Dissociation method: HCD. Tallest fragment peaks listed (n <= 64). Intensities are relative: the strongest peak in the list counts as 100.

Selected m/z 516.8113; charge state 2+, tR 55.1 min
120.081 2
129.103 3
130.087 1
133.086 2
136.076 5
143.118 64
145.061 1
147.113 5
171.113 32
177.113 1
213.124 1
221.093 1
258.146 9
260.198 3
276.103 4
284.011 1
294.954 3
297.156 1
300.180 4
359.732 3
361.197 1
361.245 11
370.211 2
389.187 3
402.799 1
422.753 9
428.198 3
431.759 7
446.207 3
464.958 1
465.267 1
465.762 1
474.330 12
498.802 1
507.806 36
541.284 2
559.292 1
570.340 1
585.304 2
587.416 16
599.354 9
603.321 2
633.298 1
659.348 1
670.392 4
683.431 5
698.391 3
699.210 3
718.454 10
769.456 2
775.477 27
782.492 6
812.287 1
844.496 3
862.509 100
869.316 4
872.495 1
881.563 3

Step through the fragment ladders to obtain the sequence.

For precursor m/z 516.8113 and charge 2+: neutral mass 1031.608 Da.

The y series goes from the C-terminus, and its starting value is water plus a proton (19.018):
y1 147.113: +128.095 = K
y2 260.198: +113.085 = L/I
y3 361.245: +101.047 = T
y4 474.330: +113.085 = L/I
y5 587.416: +113.086 = L/I
y6 718.454: +131.038 = M
y7 775.477: +57.023 = G
y8 862.509: +87.032 = S
From the final y ion to the whole peptide (MH+): 170.11 = perhaps A + V, or G + L/I (order unknown)

b series | from N-terminus | start H+ (1.007):
b2 171.113: +170.106 = perhaps A + V, or G + L/I (order unknown)
b3 258.146: +87.033 = S
b5 446.207: +188.061 = perhaps G + M, or S + T (order unknown)
b6 559.292: +113.085 = L/I

Together the steps give {170.106}SGMLLTLK, with each open stretch written as its mass. L = Leu or Ile.

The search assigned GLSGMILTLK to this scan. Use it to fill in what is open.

GL weighs 170.106, for the gap of 170.106.
Calculated mass 1031.605 Da; observed 1031.608 Da.

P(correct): 99%
Assigned peaks:
129.103	y1-H2O
130.087	y1-NH3
143.118	a2
145.061	int. SG
147.113	y1
171.113	b2
258.146	b3
260.198	y2
276.103	int. SGM
297.156	b4-H2O
359.732	y6++
361.245	y3
389.187	int. LSGM
422.753	y8-H2O++
428.198	b5-H2O
431.759	y8++
446.207	b5
474.330	y4
507.806	precursor-H2O++
541.284	b6-H2O
559.292	b6
587.416	y5
718.454	y6
775.477	y7
844.496	y8-H2O
862.509	y8